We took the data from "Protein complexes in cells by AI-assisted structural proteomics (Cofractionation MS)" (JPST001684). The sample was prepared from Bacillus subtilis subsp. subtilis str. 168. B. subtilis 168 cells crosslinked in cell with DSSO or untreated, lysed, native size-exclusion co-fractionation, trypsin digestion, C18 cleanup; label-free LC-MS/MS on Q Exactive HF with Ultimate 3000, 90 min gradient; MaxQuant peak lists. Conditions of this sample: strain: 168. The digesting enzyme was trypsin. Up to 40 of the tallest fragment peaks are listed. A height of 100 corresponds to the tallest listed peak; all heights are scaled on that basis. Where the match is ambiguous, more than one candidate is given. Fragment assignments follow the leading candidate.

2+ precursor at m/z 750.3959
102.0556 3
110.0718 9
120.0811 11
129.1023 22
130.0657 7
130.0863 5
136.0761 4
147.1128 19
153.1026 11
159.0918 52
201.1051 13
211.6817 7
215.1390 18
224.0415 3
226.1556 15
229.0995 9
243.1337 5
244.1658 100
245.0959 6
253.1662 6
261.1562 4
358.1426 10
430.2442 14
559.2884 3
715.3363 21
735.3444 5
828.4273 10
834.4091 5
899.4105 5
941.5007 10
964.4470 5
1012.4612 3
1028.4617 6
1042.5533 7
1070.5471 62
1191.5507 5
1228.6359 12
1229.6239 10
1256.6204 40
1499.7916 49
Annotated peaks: [(147.1128, "y1 +K"), (244.1658, "y2 +P"), (430.2442, "y3 +W"), (559.2884, "y4 +E"), (715.3363, "b7"), (828.4273, "b8 +L"), (941.5007, "b9 +I"), (1070.5471, "b10 +E"), (1256.6204, "b11 +W"), (129.1023, "y1-H2O"), (130.0863, "y1-NH3"), (226.1556, "y2-H2O"), (253.1662, "b2-NH3"), (1042.5533, "a10"), (1228.6359, "a11"), (1499.7916, "precursor"), (215.1390, "internal IE-CO"), (243.1337, "internal IE"), (102.0556, "imm E"), (159.0918, "imm W")]
Match: LRDSGADLIEWPK, 99%
Monoisotopic mass: 1498.7780 Da
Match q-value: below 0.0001
From protein: Uroporphyrinogen-III C-methyltransferase (nasF, P42437)
Protein positions: 274-286
Taxon: Bacillus subtilis